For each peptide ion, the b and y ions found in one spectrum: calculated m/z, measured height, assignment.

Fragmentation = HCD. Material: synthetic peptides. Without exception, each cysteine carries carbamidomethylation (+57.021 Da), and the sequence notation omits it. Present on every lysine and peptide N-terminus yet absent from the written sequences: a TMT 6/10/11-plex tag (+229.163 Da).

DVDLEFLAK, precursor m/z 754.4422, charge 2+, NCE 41
(1163.687,6) (y(8))
(1132.609,10) (b(8))
(1064.619,7) (y(7))
(1061.572,20) (b(7))
(949.592,13) (y(6))
(948.488,47) (b(6))
(836.508,12) (y(5))
(801.419,63) (b(5))
(707.465,21) (y(4))
(672.377,25) (b(4))
(560.397,33) (y(3))
(559.292,100) (b(3))
(447.313,45) (y(2))
(444.266,13) (b(2))
(376.276,50) (y(1))
(345.197,59) (b(1))

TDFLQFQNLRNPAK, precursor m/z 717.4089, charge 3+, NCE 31
(1336.710,6) (b(9))
(1109.583,11) (b(7))
(981.524,17) (b(6))
(910.504,34) (y(13)++)
(852.991,100) (y(12)++)
(834.456,42) (b(5))
(803.931,40) (b(11)++)
(779.457,16) (y(11)++)
(746.909,30) (b(10)++)
(722.915,15) (y(10)++)
(706.397,32) (b(4))
(658.885,14) (y(9)++)
(658.409,41) (y(4))
(593.313,18) (b(3))
(585.351,4) (y(8)++)
(544.366,73) (y(3))
(464.301,8) (y(6)++)
(447.313,8) (y(2))
(446.245,74) (b(2))
(407.758,4) (y(5)++)
(376.276,25) (y(1))
(331.218,14) (b(1))
(329.708,2) (y(4)++)
(272.686,7) (y(3)++)

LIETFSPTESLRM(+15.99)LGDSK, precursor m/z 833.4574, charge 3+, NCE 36
(1603.889,1) (b(12))
(1447.788,3) (b(11))
(1334.704,4) (b(10))
(1247.672,8) (b(9))
(1118.630,7) (b(8))
(1078.559,6) (y(17)++)
(1022.017,7) (y(16)++)
(1018.532,12) (b(16)++)
(1017.582,2) (b(7))
(957.496,6) (y(15)++)
(932.508,2) (b(14)++)
(920.529,34) (b(6))
(906.972,4) (y(14)++)
(895.476,4) (y(6))
(875.966,5) (b(13)++)
(802.448,23) (b(12)++)
(789.922,4) (y(12)++)
(748.440,16) (y(5))
(686.429,19) (b(4))
(635.356,29) (y(4))
(626.350,7) (y(9)++)
(585.381,34) (b(3))
(582.834,1) (y(8)++)
(578.335,7) (y(3))
(463.308,100) (y(2))
(456.338,34) (b(2))
(376.276,18) (y(1))
(343.254,72) (b(1))

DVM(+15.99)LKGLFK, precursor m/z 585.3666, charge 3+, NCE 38
(705.451,16) (y(8)++)
(704.385,5) (b(4))
(693.450,69) (y(4))
(689.912,10) (b(8)++)
(655.917,8) (y(7)++)
(636.428,15) (y(3))
(616.378,13) (b(7)++)
(591.301,13) (b(3))
(582.399,48) (y(6)++)
(559.836,9) (b(6)++)
(531.325,18) (b(5)++)
(525.857,42) (y(5)++)
(523.344,54) (y(2))
(444.266,45) (b(2))
(376.276,52) (y(1))
(345.197,100) (b(1))

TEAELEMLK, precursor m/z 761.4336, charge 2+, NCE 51
(902.467,9) (b(6))
(773.424,18) (b(5))
(660.340,79) (b(4))
(620.400,4) (y(3))
(531.298,54) (b(3))
(489.360,8) (y(2))
(460.260,100) (b(2))
(376.276,25) (y(1))
(331.218,48) (b(1))

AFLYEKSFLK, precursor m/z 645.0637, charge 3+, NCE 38
(816.992,82) (y(9)++)
(779.458,26) (b(9)++)
(743.458,51) (y(8)++)
(723.460,66) (y(4))
(722.916,45) (b(8)++)
(686.916,67) (y(7)++)
(649.381,37) (b(7)++)
(636.428,48) (y(3))
(605.865,75) (b(6)++)
(605.384,34) (y(6)++)
(561.360,68) (b(3))
(540.863,69) (y(5)++)
(489.360,51) (y(2))
(448.276,79) (b(2))
(376.276,98) (y(1))
(301.207,100) (b(1))

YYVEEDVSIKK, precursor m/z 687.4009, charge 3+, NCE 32
(1405.830,3) (y(8))
(1214.578,9) (b(8))
(1127.546,6) (b(7))
(1028.477,52) (b(6))
(933.650,9) (y(4))
(913.450,6) (b(5))
(846.618,4) (y(3))
(842.964,10) (b(10)++)
(834.485,27) (y(10)++)
(784.408,11) (b(4))
(752.953,15) (y(9)++)
(733.534,13) (y(2))
(703.419,12) (y(8)++)
(655.365,14) (b(3))
(638.897,13) (y(7)++)
(574.376,10) (y(6)++)
(556.297,17) (b(2))
(516.863,100) (y(5)++)
(467.328,21) (y(4)++)
(423.812,7) (y(3)++)
(393.234,23) (b(1))
(376.276,25) (y(1))
(367.270,5) (y(2)++)

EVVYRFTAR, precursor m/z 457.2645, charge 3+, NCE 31
(1011.573,4) (y(8))
(720.413,13) (b(4))
(598.337,34) (b(8)++)
(562.819,24) (b(7)++)
(557.350,75) (b(3))
(506.290,36) (y(8)++)
(494.272,58) (y(4))
(458.281,100) (b(2))
(456.756,12) (y(7)++)
(438.761,24) (b(5)++)
(407.222,5) (y(6)++)
(359.213,45) (b(1))
(347.204,17) (y(3))
(325.690,4) (y(5)++)
(246.156,6) (y(2))
(175.119,77) (y(1))

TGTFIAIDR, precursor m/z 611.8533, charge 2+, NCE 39
(1048.588,6) (b(8))
(933.561,2) (b(7))
(892.489,6) (y(8))
(835.467,1) (y(7))
(820.477,15) (b(6))
(749.440,14) (b(5))
(734.420,3) (y(6))
(636.355,28) (b(4))
(587.351,3) (y(5))
(489.287,12) (b(3))
(474.267,5) (y(4))
(403.230,3) (y(3))
(388.239,4) (b(2))
(331.218,9) (b(1))
(290.146,6) (y(2))
(175.119,100) (y(1))

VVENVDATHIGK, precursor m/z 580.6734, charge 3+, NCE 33
(1057.573,16) (b(8))
(970.552,1) (y(7))
(956.525,9) (b(7))
(885.488,17) (b(6))
(855.525,2) (y(6))
(784.488,3) (y(5))
(770.461,6) (b(5))
(706.391,2) (y(11)++)
(683.440,14) (y(4))
(682.872,1) (b(11)++)
(671.393,16) (b(4))
(654.361,7) (b(10)++)
(597.819,18) (b(9)++)
(592.335,2) (y(9)++)
(557.350,8) (b(3))
(546.381,60) (y(3))
(485.780,2) (y(7)++)
(433.297,100) (y(2))
(428.307,4) (b(2))
(428.266,6) (y(6)++)
(392.748,8) (y(5)++)
(376.276,6) (y(1))
(342.224,31) (y(4)++)
(329.239,6) (b(1))